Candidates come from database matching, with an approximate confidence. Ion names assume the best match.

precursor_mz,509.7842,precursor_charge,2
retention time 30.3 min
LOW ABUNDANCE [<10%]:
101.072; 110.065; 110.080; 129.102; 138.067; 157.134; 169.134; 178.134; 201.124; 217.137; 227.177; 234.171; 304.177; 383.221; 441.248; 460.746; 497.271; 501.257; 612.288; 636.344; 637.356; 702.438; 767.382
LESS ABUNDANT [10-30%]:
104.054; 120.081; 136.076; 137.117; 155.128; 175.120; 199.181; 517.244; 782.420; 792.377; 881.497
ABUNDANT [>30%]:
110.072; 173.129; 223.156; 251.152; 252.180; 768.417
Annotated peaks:
| m/z | ion |
|---|---|
| 110.072 | imm H |
| 223.156 | a2 |
| 768.417 | y7 |
| 251.152 | b2 |
| 252.180 | y2 |
| 173.129 | int(LS-CO) |
| 881.497 | y8 |
| 155.128 | y1 |
| 137.117 | y1-H2O |
| 104.054 | imm M |
| 767.382 | b7 |
| 304.177 | b3-H2O |
| 636.344 | b6 |
| 201.124 | int(LS) |
| 234.171 | y2-H2O |
| 441.248 | y8++ |
| 383.221 | y3 |
| 497.271 | y4 |
Peptide call: HIALSNMPK[Label:13C(6)15N(2)] [confident]
Theoretical neutral mass: 1017.5521 Da; Bonds covered: 6 of 8; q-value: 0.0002; Source protein: Endoplasmic reticulum aminopeptidase 2 (ERAP2, Q6P179); Position in protein: 230-238; Precursor neutral mass: 1017.554 Da; Order not fixed by the main ion series: A3-S5

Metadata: This one is from Homo sapiens. Recorded for this sample: strain: SNU-16; material: cells; health: stomach cancer; fraction: fraction 6. The protein sample was treated with trypsin for digestion. Run on Q Exactive, fragmented with HCD.